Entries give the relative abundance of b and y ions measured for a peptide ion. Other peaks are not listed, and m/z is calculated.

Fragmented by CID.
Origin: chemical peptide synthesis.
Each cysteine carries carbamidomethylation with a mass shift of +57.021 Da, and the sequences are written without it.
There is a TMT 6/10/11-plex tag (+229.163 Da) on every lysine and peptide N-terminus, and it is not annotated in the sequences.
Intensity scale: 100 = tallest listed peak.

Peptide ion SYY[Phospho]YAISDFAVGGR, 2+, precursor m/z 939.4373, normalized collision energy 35
289.162 | 7 "y3"
317.202 | 6 "b1"
388.230 | 5 "y4"
459.267 | 8 "y5"
480.266 | 7 "b2"
496.762 | 1 "y10^2"
578.293 | 1 "y11^2"
606.336 | 100 "y6"
699.808 | 2 "y12^2"
721.363 | 8 "y7"
723.295 | 12 "b3"
781.340 | 3 "y13^2"
808.395 | 40 "y8"
886.359 | 21 "b4"
921.479 | 46 "y9"
957.396 | 23 "b5"
992.516 | 16 "y10"
1070.480 | 31 "b6"
1155.579 | 13 "y11"
1157.512 | 6 "b7"
1272.539 | 53 "b8"
1398.609 | 5 "y12"
1419.607 | 5 "b9"
1490.644 | 7 "b10"
1561.672 | 8 "y13"
1589.713 | 8 "b11"
1703.756 | 5 "b13"

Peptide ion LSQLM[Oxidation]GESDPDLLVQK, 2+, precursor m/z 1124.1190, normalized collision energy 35
343.254 | 2 "b1"
376.276 | 8 "y1"
430.286 | 2 "b2"
504.334 | 10 "y2"
558.345 | 9 "b3"
603.403 | 10 "y3"
671.429 | 11 "b4"
716.487 | 7 "y4"
818.464 | 4 "b5"
829.571 | 30 "y5"
845.450 | 1 "y13^2"
875.486 | 3 "b6"
944.598 | 2 "y6"
1004.528 | 8 "b7"
1041.651 | 100 "y7"
1156.677 | 5 "y8"
1206.587 | 45 "b9"
1243.710 | 11 "y9"
1372.752 | 2 "y10"
1418.667 | 10 "b11"
1429.774 | 9 "y11"
1531.751 | 2 "b12"
1576.809 | 2 "y12"
1644.835 | 3 "b13"
1689.893 | 1 "y13"
1743.904 | 3 "b14"
1871.962 | 3 "b15"
1904.984 | 2 "y15"

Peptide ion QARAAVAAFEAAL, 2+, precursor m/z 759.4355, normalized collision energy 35
413.758 | 2 "b6^2"
449.277 | 4 "b7^2"
484.796 | 10 "b8^2"
545.306 | 1 "y11^2"
558.330 | 15 "b9^2"
585.367 | 1 "b3"
622.851 | 80 "b10^2"
658.370 | 100 "b11^2"
693.888 | 83 "b12^2"
727.441 | 3 "b5"
826.510 | 4 "b6"
897.547 | 4 "b7"
968.584 | 8 "b8"
1115.652 | 4 "b9"
1160.642 | 1 "y12"
1244.695 | 4 "b10"
1315.732 | 1 "b11"

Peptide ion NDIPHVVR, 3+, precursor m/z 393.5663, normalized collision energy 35
175.119 | 12 "y1"
255.661 | 56 "y4^2"
274.187 | 9 "y2"
304.187 | 82 "y5^2"
344.213 | 4 "b1"
360.729 | 55 "y6^2"
373.256 | 40 "y3"
403.722 | 8 "b5^2"
418.243 | 2 "y7^2"
453.256 | 9 "b6^2"
459.240 | 100 "b2"
502.790 | 6 "b7^2"
510.315 | 28 "y4"
572.324 | 44 "b3"
607.367 | 27 "y5"
669.377 | 2 "b4"

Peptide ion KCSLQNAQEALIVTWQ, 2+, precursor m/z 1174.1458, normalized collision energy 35
434.203 | 2 "y3"
533.272 | 1 "y4"
587.428 | 3 "b1"
646.356 | 1 "y5"
694.890 | 9 "b8^2"
747.459 | 1 "b2"
759.440 | 33 "y6"
794.930 | 63 "b10^2"
830.477 | 1 "y7"
834.491 | 2 "b3"
851.472 | 100 "b11^2"
908.014 | 86 "b12^2"
947.575 | 3 "b4"
957.548 | 74 "b13^2"
959.520 | 2 "y8"
1008.072 | 28 "b14^2"
1075.633 | 6 "b5"
1087.578 | 8 "y9"
1101.111 | 16 "b15^2"
1189.676 | 4 "b6"
1260.714 | 7 "b7"
1272.658 | 1 "y11"
1388.772 | 6 "b8"
1517.815 | 9 "b9"
1588.852 | 6 "b10"
1701.936 | 9 "b11"
1815.020 | 9 "b12"
1914.088 | 5 "b13"